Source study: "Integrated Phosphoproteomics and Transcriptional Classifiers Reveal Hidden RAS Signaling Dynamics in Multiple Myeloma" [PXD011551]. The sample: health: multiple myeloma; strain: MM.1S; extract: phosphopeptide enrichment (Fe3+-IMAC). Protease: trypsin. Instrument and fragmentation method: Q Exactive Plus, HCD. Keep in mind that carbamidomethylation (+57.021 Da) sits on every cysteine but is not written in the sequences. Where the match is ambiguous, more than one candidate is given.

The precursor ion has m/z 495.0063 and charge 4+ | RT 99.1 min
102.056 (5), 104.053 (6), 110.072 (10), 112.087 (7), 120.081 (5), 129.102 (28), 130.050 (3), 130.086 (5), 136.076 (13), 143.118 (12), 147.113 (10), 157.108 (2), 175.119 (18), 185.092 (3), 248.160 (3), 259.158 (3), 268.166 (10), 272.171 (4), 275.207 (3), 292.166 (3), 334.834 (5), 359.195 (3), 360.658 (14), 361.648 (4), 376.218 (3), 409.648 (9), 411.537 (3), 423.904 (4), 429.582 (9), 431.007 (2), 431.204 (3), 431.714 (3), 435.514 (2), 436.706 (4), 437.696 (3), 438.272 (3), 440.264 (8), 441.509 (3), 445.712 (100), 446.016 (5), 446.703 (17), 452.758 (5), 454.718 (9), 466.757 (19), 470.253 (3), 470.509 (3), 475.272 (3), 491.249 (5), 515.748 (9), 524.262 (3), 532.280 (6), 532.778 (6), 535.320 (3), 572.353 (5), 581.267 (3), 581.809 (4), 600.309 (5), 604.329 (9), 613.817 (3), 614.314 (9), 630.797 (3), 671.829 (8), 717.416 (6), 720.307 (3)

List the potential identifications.
RISSKS[Phospho]PGHMVILDQTK
P(correct): 98%
Alternatives: -

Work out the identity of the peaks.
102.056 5 ?
104.053 6 immonium M
110.072 10 immonium H
112.087 7 immonium R-NH3
120.081 5 ?
129.102 28 y1-H2O
130.050 3 ?
130.086 5 y1-NH3
136.076 13 ?
143.118 12 ?
147.113 10 y1
157.108 2 ?
175.119 18 ?
185.092 3 ?
248.160 3 y2
259.158 3 ?
268.166 10 ?
272.171 4 ?
275.207 3 ?
292.166 3 ?
334.834 5 ?
359.195 3 y3-NH3
360.658 14 ?
361.648 4 ?
376.218 3 y3
409.648 9 ?
411.537 3 ?
423.904 4 ?
429.582 9 ?
431.007 2 ?
431.204 3 ?
431.714 3 ?
435.514 2 ?
436.706 4 ?
437.696 3 ?
438.272 3 ?
440.264 8 ?
441.509 3 ?
445.712 100 ?
446.016 5 ?
446.703 17 ?
452.758 5 ?
454.718 9 ?
466.757 19 b9-H3PO4 2+
470.253 3 ?
470.509 3 parent-H3PO4 4+
475.272 3 ?
491.249 5 y4
515.748 9 b9 2+
524.262 3 ?
532.280 6 b10-H3PO4 2+
532.778 6 b10-H3PO4 2+ 13C
535.320 3 ?
572.353 5 b5
581.267 3 b10 2+
581.809 4 b11-H3PO4 2+
600.309 5 ?
604.329 9 y5
613.817 3 ?
614.314 9 ?
630.797 3 b11 2+
671.829 8 ?
717.416 6 y6
720.307 3 ?